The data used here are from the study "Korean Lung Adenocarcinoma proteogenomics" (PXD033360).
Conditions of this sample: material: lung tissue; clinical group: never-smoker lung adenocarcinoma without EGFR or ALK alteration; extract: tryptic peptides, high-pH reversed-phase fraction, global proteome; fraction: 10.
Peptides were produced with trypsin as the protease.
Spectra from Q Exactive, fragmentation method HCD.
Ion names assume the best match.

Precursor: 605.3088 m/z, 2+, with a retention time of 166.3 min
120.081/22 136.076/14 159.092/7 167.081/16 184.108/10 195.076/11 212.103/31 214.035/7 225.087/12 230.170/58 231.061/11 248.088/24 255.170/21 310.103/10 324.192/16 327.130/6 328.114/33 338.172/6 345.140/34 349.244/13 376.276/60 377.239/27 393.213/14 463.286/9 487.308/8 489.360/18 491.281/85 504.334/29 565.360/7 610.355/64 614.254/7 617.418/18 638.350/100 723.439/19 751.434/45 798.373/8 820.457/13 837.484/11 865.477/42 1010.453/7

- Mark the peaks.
  imm F (120.081), int(NP-CO) (184.108), int(NP) (212.103), whole tag (230.170), y2-NH3 (231.061), y2 (248.088), y3-H2O (327.130), y3-NH3 (328.114), y3 (345.140), a1 (349.244), b1 (377.239), a2 (463.286), b2 (491.281), a3 (610.355), b3 (638.350), a4 (723.439), b4 (751.434), a5 (837.484), b5 (865.477)

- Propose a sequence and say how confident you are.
  [+229.1629]-FNFLNPND 99%

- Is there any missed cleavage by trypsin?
  Missed sites: 0.